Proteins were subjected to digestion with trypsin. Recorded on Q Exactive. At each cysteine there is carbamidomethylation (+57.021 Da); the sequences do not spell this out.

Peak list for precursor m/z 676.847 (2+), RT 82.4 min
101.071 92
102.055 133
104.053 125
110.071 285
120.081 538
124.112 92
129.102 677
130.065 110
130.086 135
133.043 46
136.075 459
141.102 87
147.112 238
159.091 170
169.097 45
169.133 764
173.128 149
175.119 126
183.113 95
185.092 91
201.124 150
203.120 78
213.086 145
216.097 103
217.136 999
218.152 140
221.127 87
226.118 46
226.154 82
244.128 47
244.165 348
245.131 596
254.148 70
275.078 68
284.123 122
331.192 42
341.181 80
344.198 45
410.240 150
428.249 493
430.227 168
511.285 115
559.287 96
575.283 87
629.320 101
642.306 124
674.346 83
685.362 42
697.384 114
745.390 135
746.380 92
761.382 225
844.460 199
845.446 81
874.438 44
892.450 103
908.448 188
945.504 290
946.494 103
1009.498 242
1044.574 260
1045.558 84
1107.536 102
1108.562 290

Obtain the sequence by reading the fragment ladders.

The precursor at m/z 676.847 with charge 2+ has a neutral mass of 1351.679 Da.

y ions read from the C-terminal end; the starting point is water plus a proton (19.018):
y1 147.112: +128.094 = K
y2 244.165: +97.053 = P
y3 331.192: +87.027 = S
y4 428.249: +97.057 = P
y5 575.283: +147.034 = M(+15.99)
y6 674.346: +99.063 = V
y7 761.382: +87.036 = S
y8 908.448: +147.066 = F
y9 1009.498: +101.050 = T
y10 1108.562: +99.064 = V
MH+ - last y ion: 244.12 = a gap that fits F + P, or L/I + M (order open)

b series read N-terminus first; origin at a proton (1.007):
b2 245.131: +244.124 = a gap that fits F + P, or L/I + M (order open)
b3 344.198: +99.067 = V

Result: <244.124>VTFSVM(+15.99)PSPK, incomplete where a mass is shown.

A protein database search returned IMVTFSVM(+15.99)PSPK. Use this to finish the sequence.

- IM: calculated 244.125, observed 244.124
Peptide mass: 1351.688 Da (calculated).

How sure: 0.90
Fragment assignments: y(1) at 147.112; y(2) at 244.165; y(3) at 331.192; y(4) at 428.249; y(5) at 575.283; y(6) at 674.346; y(7) at 761.382; y(8) at 908.448; y(9) at 1009.498; y(10) at 1108.562; b(2) at 245.131; b(3) at 344.198; y(1)-18 at 129.102; y(1)-17 at 130.086; y(2)-18 at 226.154; y(4)-18 at 410.240; y(5)-64 at 511.285; y(7)-64 at 697.384; y(9)-64 at 945.504; y(10)-64 at 1044.574; a(2) at 217.136; int. VT-28 at 173.128; int. VT-18 at 183.113; int. PS at 185.092; int. VT at 201.124; immonium M at 104.053; immonium F at 120.081